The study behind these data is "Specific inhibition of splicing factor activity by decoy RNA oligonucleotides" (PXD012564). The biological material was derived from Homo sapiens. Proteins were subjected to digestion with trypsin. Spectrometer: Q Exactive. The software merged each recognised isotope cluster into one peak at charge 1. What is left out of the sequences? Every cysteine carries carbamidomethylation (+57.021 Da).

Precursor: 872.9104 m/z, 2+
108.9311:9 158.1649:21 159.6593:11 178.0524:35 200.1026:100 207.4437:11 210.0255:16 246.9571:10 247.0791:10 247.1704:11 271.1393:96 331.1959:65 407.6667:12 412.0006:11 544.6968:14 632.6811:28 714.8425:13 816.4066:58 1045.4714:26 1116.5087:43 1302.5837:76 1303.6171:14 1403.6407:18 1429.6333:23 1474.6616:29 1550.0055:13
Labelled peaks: 331.1959 y_3 +PSK, 816.4066 y_8, 1045.4714 y_10 +ND, 1116.5087 y_11 +A, 1302.5837 y_12 +W, 1403.6407 y_13 +T, 1474.6616 y_14 +A, 200.1026 b_2 +AQ, 271.1393 b_3 +A
Sequence: AQAATWANDGLDAEPSK (0.99)
Monoisotopic mass: 1743.8064 Da
Precursor mass error: -0.1 ppm
Intensity explained: 66%
Cleavages seen: 8 of 16
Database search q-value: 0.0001
From protein: Probable RNA-binding protein 19 (RBM19, Q9Y4C8)
Taxon: Homo sapiens